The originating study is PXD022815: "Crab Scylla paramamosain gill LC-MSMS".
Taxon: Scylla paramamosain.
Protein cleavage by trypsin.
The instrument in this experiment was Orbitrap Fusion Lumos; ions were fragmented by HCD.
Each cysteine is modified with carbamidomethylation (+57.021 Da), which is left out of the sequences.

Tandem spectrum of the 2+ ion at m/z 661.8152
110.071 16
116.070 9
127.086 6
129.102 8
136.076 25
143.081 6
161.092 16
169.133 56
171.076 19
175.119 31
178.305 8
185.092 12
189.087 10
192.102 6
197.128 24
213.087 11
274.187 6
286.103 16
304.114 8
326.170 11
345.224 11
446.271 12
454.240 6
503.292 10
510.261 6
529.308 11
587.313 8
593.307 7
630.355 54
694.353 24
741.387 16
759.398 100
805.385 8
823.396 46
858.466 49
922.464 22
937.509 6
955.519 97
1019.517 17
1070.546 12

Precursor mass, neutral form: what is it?
M = (m/z − 1.00728) × 2 = 1321.616 Da.

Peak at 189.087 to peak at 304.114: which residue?
The separation is 115.027, consistent with aspartate (D) at residue mass 115.027.

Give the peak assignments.
175.12 [y1 +R]; 274.19 [y2 +V]; 345.22 [y3 +A]; 446.27 [y4 +T]; 593.31 [y5 +M[Oxidation]]; 694.35 [y6 +T]; 823.40 [y7 +E]; 922.46 [y8 +V]; 1019.52 [y9 +P]; 510.26 [y9²⁺]; 189.09 [b2 +TS]; 304.11 [b3 +D]; 529.31 [y5-CH4SO]; 630.36 [y6-CH4SO]; 759.40 [y7-CH4SO]; 805.39 [y7-H2O]; 858.47 [y8-CH4SO]; 955.52 [y9-CH4SO]; 1070.55 [y10-CH4SO]; 171.08 [b2-H2O]; 286.10 [b3-H2O]; 161.09 [a2]; 326.17 [PVE internal]

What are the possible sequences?
TSDPVETM[Oxidation]TAVR
Conf.: 99%
Alternatives: none in contention

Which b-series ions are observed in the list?
b2 and b3.

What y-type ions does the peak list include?
y1, y2, y3, y4, y5, y6, y7, y8 and y9.

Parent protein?
hydroxyacylglutathione hydrolase (O3P69_005610, A0AAW0UA64), residues 285 to 296.